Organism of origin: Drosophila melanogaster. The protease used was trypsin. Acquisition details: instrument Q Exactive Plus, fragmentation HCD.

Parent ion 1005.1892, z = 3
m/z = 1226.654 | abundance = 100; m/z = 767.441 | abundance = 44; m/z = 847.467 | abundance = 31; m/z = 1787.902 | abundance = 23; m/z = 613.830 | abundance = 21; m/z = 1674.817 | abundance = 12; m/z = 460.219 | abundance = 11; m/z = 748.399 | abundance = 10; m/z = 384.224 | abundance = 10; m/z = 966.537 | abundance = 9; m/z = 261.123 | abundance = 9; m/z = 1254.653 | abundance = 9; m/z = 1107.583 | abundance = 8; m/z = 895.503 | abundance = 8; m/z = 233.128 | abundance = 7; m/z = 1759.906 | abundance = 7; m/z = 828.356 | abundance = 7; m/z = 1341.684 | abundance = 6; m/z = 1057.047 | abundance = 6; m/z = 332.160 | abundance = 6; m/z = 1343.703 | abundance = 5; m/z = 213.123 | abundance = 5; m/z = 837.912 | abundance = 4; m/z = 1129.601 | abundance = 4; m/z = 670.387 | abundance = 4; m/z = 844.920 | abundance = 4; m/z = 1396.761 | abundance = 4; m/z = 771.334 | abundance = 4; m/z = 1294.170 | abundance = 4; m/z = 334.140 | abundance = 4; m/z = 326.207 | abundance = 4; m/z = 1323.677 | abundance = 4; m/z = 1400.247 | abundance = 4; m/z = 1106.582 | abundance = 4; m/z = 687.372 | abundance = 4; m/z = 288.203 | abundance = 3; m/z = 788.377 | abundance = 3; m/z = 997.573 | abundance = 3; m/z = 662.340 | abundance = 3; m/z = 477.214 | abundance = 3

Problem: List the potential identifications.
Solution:
1. RLSLYDVPYFSFEGIPYAQPPVGELR 0.99

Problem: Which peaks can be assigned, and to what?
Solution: 288.203 y2, 670.387 y6, 767.441 y7, 384.224 y7 2+, 895.503 y8, 966.537 y9, 1129.601 y10, 1226.654 y11, 613.830 y11 2+, 1396.761 y13, 1759.906 y16, 748.399 b6, 847.467 b7, 1107.583 b9, 1254.653 b10, 1341.684 b11, 1674.817 b14, 837.912 b14 2+, 1787.902 b15, 1323.677 b11-H2O, 662.340 b11-H2O 2+, 233.128 internal-PY-CO, 261.123 internal-PY, 332.160 internal-PYA, 334.140 internal-FEG, 460.219 internal-PYAQ, 771.334 internal-PYFSFE